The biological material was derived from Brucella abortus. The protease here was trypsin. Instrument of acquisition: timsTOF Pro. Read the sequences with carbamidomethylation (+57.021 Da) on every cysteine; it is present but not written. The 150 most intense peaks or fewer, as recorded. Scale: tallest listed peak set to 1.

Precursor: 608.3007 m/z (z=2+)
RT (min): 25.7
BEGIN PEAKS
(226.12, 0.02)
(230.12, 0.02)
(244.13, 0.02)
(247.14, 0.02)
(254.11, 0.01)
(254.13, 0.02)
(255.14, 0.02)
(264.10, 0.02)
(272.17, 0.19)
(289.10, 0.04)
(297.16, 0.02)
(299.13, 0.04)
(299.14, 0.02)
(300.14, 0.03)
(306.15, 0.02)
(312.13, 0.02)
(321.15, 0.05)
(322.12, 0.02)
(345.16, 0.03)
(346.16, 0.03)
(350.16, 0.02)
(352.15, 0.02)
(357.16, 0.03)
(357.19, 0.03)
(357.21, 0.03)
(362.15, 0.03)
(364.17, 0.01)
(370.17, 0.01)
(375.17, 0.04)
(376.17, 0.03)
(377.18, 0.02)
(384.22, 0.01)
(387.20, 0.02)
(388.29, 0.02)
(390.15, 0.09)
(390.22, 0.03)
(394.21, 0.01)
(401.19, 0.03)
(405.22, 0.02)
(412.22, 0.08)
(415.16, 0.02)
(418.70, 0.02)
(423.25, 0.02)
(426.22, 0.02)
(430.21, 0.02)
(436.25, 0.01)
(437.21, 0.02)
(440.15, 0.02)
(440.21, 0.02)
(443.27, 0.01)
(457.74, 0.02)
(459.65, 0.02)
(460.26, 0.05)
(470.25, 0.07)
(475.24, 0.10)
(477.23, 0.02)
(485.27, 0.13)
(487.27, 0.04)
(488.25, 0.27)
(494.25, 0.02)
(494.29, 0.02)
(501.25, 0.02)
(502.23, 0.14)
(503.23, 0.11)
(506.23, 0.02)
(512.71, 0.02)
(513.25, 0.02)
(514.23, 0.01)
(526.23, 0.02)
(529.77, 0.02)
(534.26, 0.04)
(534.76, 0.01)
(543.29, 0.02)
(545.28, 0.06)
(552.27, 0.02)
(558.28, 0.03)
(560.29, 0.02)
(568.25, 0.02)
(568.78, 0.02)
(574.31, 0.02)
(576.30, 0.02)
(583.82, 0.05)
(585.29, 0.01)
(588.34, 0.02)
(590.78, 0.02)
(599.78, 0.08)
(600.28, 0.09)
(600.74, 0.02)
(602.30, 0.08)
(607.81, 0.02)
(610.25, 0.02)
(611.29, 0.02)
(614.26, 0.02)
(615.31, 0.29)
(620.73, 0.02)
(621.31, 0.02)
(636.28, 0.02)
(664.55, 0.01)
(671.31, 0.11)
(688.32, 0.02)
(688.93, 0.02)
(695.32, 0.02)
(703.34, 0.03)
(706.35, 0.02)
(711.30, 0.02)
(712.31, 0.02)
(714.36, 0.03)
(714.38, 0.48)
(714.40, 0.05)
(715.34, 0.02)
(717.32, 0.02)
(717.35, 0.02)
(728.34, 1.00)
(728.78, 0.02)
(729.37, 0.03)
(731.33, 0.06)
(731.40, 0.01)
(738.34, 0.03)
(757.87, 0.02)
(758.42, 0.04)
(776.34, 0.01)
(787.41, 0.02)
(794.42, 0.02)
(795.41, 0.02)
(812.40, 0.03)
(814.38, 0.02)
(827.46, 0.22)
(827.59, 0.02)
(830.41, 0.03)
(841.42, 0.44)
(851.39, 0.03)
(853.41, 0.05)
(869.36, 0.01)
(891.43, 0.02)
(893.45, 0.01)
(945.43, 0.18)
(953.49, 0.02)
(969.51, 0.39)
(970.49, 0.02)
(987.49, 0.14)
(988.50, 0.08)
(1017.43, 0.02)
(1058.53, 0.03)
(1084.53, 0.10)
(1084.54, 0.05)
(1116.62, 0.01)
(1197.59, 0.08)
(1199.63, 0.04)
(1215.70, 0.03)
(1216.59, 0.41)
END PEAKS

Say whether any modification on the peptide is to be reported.
No modifications to list.

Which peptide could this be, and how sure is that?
{"MDKIGADFYR": "probable, 90%"}

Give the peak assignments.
[(321.15, "y2-NH3"), (357.16, "b3-H2O"), (375.17, "b3"), (460.26, "a4"), (470.25, "b4-H2O"), (488.25, "b4"), (534.26, "y9-NH3(2+)"), (534.76, "y9-NH3(2+) isotope"), (545.28, "b5"), (599.78, "precursor-NH3(2+)"), (600.28, "y4"), (671.31, "y5"), (703.34, "a7"), (728.34, "y6"), (731.33, "b7"), (841.42, "y7"), (969.51, "y8"), (1084.54, "y9")]
Likely co-fragmented peptide: TGACIVEVDPR [z=2] - y2 272.17, y3 387.20, b4 390.15, b5 503.23, b6 602.30, y5 615.31, y6 714.38, y7 827.46, b8 830.41, y8 987.49, y9 1058.53